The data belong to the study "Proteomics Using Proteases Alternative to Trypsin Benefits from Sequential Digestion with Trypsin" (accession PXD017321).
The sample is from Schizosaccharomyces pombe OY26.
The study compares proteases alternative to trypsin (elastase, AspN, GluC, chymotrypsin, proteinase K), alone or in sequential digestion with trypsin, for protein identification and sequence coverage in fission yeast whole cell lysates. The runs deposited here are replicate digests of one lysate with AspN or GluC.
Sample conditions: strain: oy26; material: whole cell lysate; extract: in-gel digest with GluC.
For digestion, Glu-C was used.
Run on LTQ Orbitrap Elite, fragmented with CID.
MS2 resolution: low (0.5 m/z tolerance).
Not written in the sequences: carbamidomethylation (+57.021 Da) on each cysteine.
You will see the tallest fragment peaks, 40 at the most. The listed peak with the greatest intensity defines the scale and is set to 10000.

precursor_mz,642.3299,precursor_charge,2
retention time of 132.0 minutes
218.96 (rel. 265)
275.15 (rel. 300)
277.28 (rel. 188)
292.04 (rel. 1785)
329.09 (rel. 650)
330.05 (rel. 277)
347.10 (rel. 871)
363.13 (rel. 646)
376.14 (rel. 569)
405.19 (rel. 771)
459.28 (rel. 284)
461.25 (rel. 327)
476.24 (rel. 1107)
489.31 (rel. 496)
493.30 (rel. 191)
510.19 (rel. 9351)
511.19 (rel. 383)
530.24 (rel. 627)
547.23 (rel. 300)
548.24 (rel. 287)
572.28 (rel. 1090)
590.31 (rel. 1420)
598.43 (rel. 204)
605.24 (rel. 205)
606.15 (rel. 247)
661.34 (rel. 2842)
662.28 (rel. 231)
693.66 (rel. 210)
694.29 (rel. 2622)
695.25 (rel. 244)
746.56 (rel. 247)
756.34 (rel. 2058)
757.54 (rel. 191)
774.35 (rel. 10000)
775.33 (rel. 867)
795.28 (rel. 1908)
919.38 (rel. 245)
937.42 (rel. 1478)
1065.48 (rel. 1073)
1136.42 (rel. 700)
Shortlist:
1. IDFLTALYQAE (confidence 99%)
Calculated mass: 1282.6445 Da
Mass error: +0.6 ppm
Matched intensity: 84%
Cleavages seen: 8 of 10
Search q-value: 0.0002
Protein match: Keratin, type II cytoskeletal 1 (KRT1, P04264)
Measured neutral mass: 1282.645 Da
Matched peaks:
218.96,y2
347.10,y3
510.19,y4
694.29,y6
795.28,y7
376.14,b3
489.31,b4
590.31,b5
661.34,b6
774.35,b7
937.42,b8
1065.48,b9
1136.42,b10
329.09,y3-H2O
605.24,y5-H2O
606.15,y5-NH3
572.28,b5-H2O
756.34,b7-H2O
919.38,b8-H2O
461.25,a4
511.19,y4 13C
662.28,b6 13C
695.25,y6 13C
757.54,b7-H2O 13C
775.33,b7 13C